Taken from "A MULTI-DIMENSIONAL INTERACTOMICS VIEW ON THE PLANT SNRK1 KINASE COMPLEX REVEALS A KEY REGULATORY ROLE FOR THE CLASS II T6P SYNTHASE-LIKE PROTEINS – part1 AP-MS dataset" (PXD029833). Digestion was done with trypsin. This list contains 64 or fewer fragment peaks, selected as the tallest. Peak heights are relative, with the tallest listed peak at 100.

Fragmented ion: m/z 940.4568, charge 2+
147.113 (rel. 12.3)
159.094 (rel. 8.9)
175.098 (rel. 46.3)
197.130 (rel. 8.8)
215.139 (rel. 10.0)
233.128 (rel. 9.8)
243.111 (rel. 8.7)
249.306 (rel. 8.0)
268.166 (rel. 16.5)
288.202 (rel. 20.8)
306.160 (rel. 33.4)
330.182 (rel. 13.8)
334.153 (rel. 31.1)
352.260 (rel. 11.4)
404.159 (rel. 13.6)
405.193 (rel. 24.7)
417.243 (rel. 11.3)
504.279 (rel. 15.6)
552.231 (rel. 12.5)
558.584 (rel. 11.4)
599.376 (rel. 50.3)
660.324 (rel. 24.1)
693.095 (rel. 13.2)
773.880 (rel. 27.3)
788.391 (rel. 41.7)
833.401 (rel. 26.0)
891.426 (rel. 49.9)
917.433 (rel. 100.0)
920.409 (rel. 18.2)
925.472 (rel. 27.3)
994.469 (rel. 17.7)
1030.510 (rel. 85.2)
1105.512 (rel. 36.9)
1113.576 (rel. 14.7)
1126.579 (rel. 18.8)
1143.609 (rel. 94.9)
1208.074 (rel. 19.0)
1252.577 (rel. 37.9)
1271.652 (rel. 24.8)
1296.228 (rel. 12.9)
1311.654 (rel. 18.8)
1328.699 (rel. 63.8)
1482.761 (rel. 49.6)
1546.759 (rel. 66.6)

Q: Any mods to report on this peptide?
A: Yes, the peptide is modified: oxidation on M4.

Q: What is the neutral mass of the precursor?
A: In daltons, 1878.899, from (m/z − 1.00728) × 2.

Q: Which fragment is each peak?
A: 917.43 [y7], 1143.61 [y9], 1030.51 [y8], 1546.76 [y13], 1328.70 [y11], 1482.76 [y13-CH4SO], 788.39 [y6], 306.16 [a2], 334.15 [b2], 773.88 [y13 2+], 1271.65 [y10], 405.19 [b3], 660.32 [y5], 288.20 [y2], 1126.58 [y9-NH3], 1311.65 [y11-NH3], 404.16 [int(AM[Oxidation]GQ)], 552.23 [b4], 417.24 [y3], 159.09 [imm W], 243.11 [int(QN)]

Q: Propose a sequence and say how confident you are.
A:
- FWAM[Oxidation]GQLLEQNEELR (0.99)